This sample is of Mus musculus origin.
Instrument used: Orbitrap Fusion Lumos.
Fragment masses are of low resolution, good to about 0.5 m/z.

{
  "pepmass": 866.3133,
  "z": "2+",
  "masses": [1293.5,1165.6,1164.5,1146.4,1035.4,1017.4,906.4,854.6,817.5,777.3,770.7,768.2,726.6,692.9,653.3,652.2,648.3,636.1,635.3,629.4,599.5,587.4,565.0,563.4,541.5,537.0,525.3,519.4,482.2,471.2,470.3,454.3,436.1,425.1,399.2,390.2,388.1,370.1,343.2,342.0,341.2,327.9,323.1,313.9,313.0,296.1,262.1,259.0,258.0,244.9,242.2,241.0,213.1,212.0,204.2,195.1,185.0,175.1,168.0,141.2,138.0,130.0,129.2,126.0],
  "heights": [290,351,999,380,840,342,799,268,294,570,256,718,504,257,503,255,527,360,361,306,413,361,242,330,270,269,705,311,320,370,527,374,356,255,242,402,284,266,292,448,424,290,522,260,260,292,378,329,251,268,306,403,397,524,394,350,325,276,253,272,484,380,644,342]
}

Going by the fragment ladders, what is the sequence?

In neutral form, the 2+ precursor at m/z 866.3133 has a mass of 1730.612 Da.

Starting from water plus a proton (19.018), the y series reads from the C-terminus:
y1 175.1: +156.1 = R
y2 262.1: +87.0 = S
y3 390.2: +128.1 = K/Q
y4 519.4: +129.2 = E
y5 648.3: +128.9 = E
y6 777.3: +129.0 = E
y7 906.4: +129.1 = E
y8 1035.4: +129.0 = E
y9 1164.5: +129.1 = E
y10 1293.5: +129.0 = E
Beyond the last y ion, up to the whole peptide (MH+): 438.1 = a gap (residues unknown)

These singly charged ions give only part of the sequence: [438.1 Da]EEEEEEE(K/Q)SR.

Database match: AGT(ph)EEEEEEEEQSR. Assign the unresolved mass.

- AGT(ph)E: calculated 438.115, observed 438.1
The peptide's calculated mass is 1730.616 Da.

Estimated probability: 0.99
Annotated peaks: b2+ (129.2), y1+ (175.1), y2+ (262.1), b4-H3PO4+ (341.2), y3+ (390.2), b5-H3PO4+ (470.3), y4+ (519.4), y5+ (648.3), y6+ (777.3), precursor-H3PO4++ (817.5), y7+ (906.4), y8+ (1035.4), y9+ (1164.5), y9+ iso1 (1165.6), y10+ (1293.5)